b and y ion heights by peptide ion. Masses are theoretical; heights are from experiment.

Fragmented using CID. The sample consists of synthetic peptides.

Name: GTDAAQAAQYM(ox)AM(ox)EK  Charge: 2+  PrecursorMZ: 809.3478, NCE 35
274.103 | 1% b3
276.155 | 2% y2
345.140 | 4% b4
416.178 | 13% b5
423.191 | 11% y3
494.228 | 22% y4
544.236 | 12% b6
601.763 | 4% y10²⁺
615.273 | 26% b7
637.281 | 7% y11²⁺
641.263 | 30% y5
672.800 | 5% y12²⁺
686.310 | 22% b8
730.313 | 4% y13²⁺
932.385 | 56% y7
977.432 | 13% b10
1003.422 | 100% y8
1074.459 | 77% y9
1124.468 | 18% b11
1195.505 | 11% b12
1202.518 | 38% y10
1273.555 | 13% y11
1342.540 | 9% b13
1471.583 | 7% b14

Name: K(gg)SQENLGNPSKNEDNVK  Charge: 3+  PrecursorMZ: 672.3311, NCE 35
246.181 | 2% y2
330.177 | 10% b2
360.224 | 20% y3
407.706 | 2% b6²⁺
423.719 | 5% y7²⁺
436.217 | 1% b7²⁺
458.236 | 10% b3
467.235 | 5% y8²⁺
475.251 | 13% y4
493.239 | 3% b8²⁺
515.762 | 57% y9²⁺
541.765 | 2% b9²⁺
572.783 | 12% y10²⁺
585.281 | 2% b10²⁺
587.278 | 7% b4
601.294 | 35% y11²⁺
604.294 | 7% y5
649.328 | 6% b11²⁺
657.836 | 13% y12²⁺
701.321 | 10% b5
706.350 | 7% b12²⁺
714.857 | 25% y13²⁺
718.337 | 30% y6
770.871 | 17% b13²⁺
779.379 | 49% y14²⁺
814.405 | 12% b6
828.385 | 16% b14²⁺
843.408 | 100% y15²⁺
846.432 | 10% y7
871.427 | 11% b7
885.406 | 18% b15²⁺
886.924 | 88% y16²⁺
933.464 | 8% y8
934.940 | 16% b16²⁺
985.470 | 21% b8
1030.516 | 28% y9
1144.559 | 2% y10
1169.555 | 2% b10
1201.581 | 4% y11

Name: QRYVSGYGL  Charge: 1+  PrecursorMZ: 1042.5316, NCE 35
352.187 | 2% y3
409.208 | 1% y4
448.230 | 9% b3
496.240 | 5% y5
547.299 | 15% b4
595.309 | 4% y6
634.331 | 9% b5
691.352 | 13% b6
758.372 | 6% y7
854.416 | 17% b7
911.437 | 100% b8
914.473 | 10% y8

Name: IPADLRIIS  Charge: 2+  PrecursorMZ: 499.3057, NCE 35
211.144 | 4% b2
219.134 | 1% y2
282.181 | 4% b3
333.700 | 1% b6²⁺
390.242 | 25% b7²⁺
397.208 | 9% b4
442.764 | 100% y8²⁺
446.784 | 48% b8²⁺
488.319 | 4% y4
510.292 | 1% b5
601.403 | 12% y5
666.393 | 4% b6
716.430 | 4% y6
779.477 | 10% b7
787.467 | 26% y7
884.520 | 18% y8
892.561 | 2% b8